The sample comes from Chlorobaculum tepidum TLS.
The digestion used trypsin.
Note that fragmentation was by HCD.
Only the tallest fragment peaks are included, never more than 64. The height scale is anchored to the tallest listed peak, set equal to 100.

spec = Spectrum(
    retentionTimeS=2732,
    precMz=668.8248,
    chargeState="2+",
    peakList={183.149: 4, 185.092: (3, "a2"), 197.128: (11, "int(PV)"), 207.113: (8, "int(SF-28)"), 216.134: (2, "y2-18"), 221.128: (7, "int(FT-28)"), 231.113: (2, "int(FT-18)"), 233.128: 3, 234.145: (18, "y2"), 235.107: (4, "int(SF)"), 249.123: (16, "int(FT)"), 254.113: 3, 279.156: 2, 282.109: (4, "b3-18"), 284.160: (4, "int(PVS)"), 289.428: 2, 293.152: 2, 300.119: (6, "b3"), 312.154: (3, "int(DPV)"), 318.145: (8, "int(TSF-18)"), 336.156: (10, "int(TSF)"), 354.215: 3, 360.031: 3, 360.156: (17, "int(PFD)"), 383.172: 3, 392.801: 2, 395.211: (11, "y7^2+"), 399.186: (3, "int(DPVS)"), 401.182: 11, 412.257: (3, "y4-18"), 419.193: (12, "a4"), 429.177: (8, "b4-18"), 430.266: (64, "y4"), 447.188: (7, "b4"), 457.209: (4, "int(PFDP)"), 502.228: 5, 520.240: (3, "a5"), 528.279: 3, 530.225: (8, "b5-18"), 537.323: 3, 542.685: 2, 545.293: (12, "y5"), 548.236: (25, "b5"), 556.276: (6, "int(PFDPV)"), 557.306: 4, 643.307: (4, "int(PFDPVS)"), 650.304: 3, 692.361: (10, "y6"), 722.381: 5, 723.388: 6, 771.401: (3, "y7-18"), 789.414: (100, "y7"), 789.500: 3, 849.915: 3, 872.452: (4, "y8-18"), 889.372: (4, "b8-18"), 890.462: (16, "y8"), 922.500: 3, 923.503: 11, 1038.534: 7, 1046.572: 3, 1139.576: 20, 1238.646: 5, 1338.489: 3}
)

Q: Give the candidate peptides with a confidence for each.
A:
#1 [-17.0265]-QTSFTPFDPVSK: 99%

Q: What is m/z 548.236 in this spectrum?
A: That peak, m/z 548.236, is b5: the first 5 residues (QTSFT), charge 1+.